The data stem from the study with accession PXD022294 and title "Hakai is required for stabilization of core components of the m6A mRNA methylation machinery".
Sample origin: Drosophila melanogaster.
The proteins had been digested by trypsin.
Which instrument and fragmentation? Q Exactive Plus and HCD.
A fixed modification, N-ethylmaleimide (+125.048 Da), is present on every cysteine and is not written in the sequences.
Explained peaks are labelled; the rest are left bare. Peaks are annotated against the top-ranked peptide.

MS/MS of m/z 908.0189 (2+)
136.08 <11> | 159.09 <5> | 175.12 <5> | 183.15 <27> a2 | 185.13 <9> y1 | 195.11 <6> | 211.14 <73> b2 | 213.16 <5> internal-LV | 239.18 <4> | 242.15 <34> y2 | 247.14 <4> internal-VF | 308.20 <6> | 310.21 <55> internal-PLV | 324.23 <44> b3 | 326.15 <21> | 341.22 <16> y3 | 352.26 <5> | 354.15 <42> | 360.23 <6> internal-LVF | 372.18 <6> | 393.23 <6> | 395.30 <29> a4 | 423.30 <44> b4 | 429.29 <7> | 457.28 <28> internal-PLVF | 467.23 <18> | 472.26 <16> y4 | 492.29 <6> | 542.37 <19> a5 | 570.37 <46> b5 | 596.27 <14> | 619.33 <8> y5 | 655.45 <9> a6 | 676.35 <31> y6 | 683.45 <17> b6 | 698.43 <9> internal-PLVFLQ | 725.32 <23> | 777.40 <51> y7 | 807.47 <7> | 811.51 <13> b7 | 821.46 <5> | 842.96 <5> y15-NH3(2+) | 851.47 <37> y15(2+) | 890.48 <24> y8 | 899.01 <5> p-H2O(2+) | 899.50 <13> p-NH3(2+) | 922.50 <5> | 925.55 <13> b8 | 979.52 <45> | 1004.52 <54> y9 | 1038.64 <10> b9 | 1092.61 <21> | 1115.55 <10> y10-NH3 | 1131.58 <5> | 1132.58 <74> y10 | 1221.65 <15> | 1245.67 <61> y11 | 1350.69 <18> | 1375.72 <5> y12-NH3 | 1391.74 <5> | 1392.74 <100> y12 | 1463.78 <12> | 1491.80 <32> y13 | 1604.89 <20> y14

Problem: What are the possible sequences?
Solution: IPLVFLQNITGFMVGR[+10.0083]
Conf.: 99%

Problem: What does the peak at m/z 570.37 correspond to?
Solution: The peak at m/z 570.37 is the ion b5, which here means the first 5 residues (IPLVF), charge 1+.

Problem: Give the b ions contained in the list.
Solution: b2, b3, b4, b5, b6, b7, b8 and b9.